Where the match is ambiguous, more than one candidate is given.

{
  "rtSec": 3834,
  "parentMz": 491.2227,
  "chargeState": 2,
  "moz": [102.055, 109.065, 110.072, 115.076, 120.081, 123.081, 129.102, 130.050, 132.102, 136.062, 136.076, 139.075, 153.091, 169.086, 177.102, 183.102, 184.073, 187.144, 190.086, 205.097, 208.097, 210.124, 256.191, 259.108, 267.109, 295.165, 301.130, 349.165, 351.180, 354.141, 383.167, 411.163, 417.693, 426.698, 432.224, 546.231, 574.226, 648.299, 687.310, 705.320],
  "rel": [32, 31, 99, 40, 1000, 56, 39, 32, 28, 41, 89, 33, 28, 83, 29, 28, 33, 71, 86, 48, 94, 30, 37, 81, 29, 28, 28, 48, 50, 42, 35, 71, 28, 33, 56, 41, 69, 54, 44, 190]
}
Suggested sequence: (ac)-SFGSEHYL - 95%
Mods: acetylation on the N-terminus | Precursor mass error: +7.0 ppm | Backbone bonds with an ion: 6 of 7 | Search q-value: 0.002 | Source protein: Alpha-internexin (Ina, P46660) | Protein positions: 2-9 | Measured neutral mass: 980.431 Da | Stretches of unproven order: S4-E5
Labelled peaks:
102.055  a1
110.072  imm H
120.081  imm F
130.050  b1
132.102  y1
136.076  imm Y
177.102  internal FG-28
205.097  internal FG
259.108  b2-18
267.109  internal EH
295.165  y2
301.130  internal HY
354.141  internal SEH
411.163  internal GSEH
417.693  y7-18^2
426.698  y7^2
432.224  y3
648.299  y5
687.310  y6-18
705.320  y6

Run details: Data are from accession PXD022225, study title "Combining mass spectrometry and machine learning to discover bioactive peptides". Sample organism: Mus musculus. Recorded for this sample: material: brain; strain: C57BL/KS; genotype: Lepr db/+; health: lean control; time: age 15 weeks. The analysis was done without digesting the sample with a protease. The fragmentation method was HCD.